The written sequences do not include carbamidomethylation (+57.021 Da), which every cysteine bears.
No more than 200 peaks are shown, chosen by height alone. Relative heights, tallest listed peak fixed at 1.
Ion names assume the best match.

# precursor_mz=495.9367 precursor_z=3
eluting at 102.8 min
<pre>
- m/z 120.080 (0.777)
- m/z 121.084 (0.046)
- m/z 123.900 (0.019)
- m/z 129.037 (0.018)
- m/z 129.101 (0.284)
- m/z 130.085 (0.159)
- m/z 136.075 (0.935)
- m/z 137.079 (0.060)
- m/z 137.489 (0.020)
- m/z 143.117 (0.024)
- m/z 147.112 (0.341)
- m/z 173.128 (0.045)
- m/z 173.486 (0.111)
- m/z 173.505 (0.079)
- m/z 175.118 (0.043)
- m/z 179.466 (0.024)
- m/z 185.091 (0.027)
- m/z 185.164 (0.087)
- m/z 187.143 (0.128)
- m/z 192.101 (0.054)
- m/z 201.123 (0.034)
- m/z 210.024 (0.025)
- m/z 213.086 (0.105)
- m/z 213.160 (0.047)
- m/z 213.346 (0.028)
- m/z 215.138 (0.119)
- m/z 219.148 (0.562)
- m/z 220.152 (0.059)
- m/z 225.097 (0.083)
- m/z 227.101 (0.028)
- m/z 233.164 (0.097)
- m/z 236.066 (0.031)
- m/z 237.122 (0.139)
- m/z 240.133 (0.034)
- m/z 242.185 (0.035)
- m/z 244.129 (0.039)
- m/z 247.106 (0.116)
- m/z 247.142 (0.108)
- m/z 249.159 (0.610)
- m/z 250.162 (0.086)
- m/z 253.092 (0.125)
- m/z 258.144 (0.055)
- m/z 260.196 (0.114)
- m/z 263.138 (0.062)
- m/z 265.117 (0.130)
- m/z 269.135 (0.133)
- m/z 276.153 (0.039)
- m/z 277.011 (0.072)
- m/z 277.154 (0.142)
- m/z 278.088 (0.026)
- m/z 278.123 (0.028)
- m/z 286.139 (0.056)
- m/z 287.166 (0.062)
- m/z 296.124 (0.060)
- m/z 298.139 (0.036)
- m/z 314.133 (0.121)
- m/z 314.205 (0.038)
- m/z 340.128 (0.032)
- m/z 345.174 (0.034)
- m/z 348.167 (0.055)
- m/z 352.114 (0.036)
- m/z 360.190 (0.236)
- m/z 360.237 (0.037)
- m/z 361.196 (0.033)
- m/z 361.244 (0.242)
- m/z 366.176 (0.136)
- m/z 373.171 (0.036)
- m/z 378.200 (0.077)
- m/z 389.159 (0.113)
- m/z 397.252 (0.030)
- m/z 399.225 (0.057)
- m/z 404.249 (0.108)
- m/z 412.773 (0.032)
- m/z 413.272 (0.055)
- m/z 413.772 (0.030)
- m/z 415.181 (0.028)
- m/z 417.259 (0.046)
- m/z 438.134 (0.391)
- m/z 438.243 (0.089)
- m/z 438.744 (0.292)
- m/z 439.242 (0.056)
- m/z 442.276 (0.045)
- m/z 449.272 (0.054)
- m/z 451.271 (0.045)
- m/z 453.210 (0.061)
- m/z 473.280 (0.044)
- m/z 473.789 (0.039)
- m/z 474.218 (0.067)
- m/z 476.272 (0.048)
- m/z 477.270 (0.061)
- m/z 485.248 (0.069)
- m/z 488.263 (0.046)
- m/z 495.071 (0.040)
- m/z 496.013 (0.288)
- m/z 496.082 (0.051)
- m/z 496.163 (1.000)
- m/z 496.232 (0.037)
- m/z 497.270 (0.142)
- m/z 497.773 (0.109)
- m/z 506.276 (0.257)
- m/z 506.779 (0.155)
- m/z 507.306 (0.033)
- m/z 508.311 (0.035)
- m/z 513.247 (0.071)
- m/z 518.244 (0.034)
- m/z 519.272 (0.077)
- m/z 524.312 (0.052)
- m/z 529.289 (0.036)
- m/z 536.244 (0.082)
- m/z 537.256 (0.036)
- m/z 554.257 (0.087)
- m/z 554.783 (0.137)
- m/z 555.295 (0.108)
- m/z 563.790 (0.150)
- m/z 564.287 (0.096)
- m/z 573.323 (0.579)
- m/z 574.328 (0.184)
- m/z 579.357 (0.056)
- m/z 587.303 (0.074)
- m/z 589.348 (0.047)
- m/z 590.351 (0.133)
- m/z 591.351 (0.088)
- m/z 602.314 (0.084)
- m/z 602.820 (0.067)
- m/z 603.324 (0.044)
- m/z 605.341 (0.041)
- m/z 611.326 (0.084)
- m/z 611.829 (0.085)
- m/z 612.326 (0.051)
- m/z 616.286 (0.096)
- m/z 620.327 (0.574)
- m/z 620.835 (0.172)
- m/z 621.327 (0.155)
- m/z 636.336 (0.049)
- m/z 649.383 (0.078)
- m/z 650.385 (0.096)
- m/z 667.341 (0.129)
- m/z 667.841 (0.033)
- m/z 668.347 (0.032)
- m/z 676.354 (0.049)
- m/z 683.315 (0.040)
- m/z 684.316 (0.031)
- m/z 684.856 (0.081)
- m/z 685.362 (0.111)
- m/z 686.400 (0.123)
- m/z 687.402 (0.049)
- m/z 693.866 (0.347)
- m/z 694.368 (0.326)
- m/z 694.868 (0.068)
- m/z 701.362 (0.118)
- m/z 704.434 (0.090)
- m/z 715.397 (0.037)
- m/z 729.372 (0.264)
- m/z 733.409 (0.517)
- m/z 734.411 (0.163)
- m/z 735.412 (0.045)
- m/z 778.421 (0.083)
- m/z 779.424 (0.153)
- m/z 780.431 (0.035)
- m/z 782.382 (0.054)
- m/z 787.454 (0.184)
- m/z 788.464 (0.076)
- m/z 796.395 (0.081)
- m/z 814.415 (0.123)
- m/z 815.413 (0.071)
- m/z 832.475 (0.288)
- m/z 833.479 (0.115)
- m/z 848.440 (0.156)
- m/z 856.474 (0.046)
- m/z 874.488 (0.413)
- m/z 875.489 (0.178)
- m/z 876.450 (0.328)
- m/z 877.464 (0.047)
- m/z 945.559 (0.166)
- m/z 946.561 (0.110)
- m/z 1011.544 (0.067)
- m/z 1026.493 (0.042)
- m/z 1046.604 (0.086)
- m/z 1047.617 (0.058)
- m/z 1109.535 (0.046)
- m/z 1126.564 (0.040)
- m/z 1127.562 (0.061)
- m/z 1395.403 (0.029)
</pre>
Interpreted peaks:
Imm-F	120.080
Imm-F M+1	121.084
y1-H2O	129.101
y1-NH3	130.085
y1	147.112
a2	219.148
a2 M+1	220.152
y2-H2O	242.185
b2	247.142
y2	260.196
y5^2	287.166
PDT-H2O internal	296.124
PDT internal	314.133
y3	361.244
LDH internal	366.176
STLP internal	399.225
LDHS internal	453.210
y4	476.272
y9^2	506.276
y9^2 M+1	506.779
FLDH internal	513.247
y10-H2O^2	554.783
y10^2	563.790
y10^2 M+1	564.287
y5	573.323
y5 M+1	574.328
y11-H2O^2	611.326
y11-H2O^2 M+1	611.829
y11-H2O^2 M+2	612.326
y11^2	620.327
y12-H2O^2	684.856
y12-NH3^2	685.362
y6	686.400
y6 M+1	687.402
y12^2	693.866
y12^2 M+1	694.368
y12^2 M+2	694.868
b7-H2O	782.382
y7	787.454
y7 M+1	788.464
y8-H2O	856.474
y8	874.488
y8 M+1	875.489
y9	1011.544
y10-NH3	1109.535
y10	1126.564
Best hit: VFLDHSTLPDTLK
Assignment confidence: very high
Calculated mass: 1484.7875 Da
Bonds covered: 12 of 12
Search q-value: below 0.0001
Protein match: Integrin beta-2 (Itgb2, P11835)
Position in protein: 368-380
Likely co-fragmented peptide: YLYTLVITDKEK, 3+, precursor 495.95. Ions: y2 276.153, b2 277.154, y3 404.249, y4 519.272, y6 733.409, y7 832.475, y8 945.559, y9 1046.604

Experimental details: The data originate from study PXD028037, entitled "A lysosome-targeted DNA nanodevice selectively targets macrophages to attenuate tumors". The biological source of the sample is Mus musculus. Cleaved with trypsin. The measurements used Orbitrap Fusion Lumos as the mass spectrometer and HCD for fragmentation.